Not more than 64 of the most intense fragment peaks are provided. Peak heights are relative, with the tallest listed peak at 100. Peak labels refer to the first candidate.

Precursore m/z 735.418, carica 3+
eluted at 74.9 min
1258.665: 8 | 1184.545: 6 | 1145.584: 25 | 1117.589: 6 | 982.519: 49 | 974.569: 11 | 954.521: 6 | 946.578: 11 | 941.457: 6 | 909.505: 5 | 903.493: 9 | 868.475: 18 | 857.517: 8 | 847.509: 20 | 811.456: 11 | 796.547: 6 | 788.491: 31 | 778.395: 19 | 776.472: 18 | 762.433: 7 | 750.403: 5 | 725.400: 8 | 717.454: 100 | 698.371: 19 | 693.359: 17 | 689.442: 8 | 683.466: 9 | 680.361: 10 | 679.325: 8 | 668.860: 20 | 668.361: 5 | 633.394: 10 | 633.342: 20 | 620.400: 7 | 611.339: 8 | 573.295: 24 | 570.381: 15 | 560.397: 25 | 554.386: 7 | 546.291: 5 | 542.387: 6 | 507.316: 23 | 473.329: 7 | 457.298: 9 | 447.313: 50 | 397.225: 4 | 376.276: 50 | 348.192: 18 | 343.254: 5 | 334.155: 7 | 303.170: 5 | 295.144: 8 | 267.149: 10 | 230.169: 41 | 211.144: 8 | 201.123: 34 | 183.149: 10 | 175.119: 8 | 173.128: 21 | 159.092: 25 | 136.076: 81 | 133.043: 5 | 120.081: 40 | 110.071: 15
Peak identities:
376.276,y1 +K[TMT6plex]
447.313,y2 +A
560.397,y3 +I
689.442,y4 +E
776.472,y5 +S
847.509,y6 +A
946.578,y7 +V
611.339,b3 +[TMT6plex]-AFY
698.371,b4 +S
811.456,b5 +L
868.475,b6 +G
982.519,b7 +N
1145.584,b8 +Y
1258.665,b9 +L
542.387,y3-H2O
680.361,b4-H2O
954.521,a7
1117.589,a8
173.128,internal SL-CO
201.123,internal SL
120.081,Imm-F
136.076,Imm-Y
230.169,intact tag
Best match: [TMT6plex]-AFYSLGNYLVASEIAK[TMT6plex], near certain, 99%
Mods: a TMT 6/10/11-plex tag on the N-terminus and a TMT 6/10/11-plex tag on K16
Formula: C98[13C]8H164N20[15N]2O28
Calculated monoisotopic mass: 2203.2295 Da
Intensity explained: 51%
Backbone bonds with an ion: 13 of 15
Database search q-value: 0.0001
From protein: UMP-CMP kinase 2, mitochondrial (Cmpk2, Q3U5Q7)
Protein positions: 305-320
Species: Mus musculus
Measured neutral mass: 2203.232 Da

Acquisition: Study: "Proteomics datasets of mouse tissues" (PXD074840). The sample derives from Mus musculus. Digestion of the proteins employed trypsin. Acquired on Orbitrap Exploris 240 with HCD.